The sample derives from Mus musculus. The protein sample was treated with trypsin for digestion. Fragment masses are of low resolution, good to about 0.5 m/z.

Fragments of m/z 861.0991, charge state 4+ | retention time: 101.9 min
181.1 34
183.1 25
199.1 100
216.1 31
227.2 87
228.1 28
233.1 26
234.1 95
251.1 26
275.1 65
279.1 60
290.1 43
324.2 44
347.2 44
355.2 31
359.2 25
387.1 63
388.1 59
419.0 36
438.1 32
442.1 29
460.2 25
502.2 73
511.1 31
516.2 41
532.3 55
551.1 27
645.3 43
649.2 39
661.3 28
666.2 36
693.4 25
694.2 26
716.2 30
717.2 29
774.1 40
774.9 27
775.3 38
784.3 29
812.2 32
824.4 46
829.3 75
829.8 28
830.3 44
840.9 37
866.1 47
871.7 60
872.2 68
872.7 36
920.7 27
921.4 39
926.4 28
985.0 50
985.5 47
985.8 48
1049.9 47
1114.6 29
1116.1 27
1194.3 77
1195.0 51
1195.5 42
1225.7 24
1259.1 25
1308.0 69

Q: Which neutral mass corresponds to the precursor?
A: (m/z − 1.00728) × 4 = 3440.367 Da.

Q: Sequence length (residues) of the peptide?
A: A total of 27 residues.

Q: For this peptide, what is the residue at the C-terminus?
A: Lysine [K].

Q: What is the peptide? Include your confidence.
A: YDYC[+57.0215]NIPEC[+57.0215]EEEC[+57.0215]MYC[+57.0215]SGEKYEGKISK
Assignment confidence: 99%

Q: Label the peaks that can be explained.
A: {"234.1": "y2", "347.2": "y3", "532.3": "y5", "661.3": "y6", "824.4": "y7", "1225.7": "y11", "693.4": "y12^2", "920.7": "y15^2", "985.0": "y16^2", "1049.9": "y17^2", "1194.3": "y19^2", "279.1": "b2", "442.1": "b3", "716.2": "b5", "829.3": "b6", "926.4": "b7", "251.1": "a2"}

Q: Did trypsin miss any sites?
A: It contains 2, located after K20 and K24.

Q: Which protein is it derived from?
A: Plasminogen (Plg, P20918), residues 173 to 199.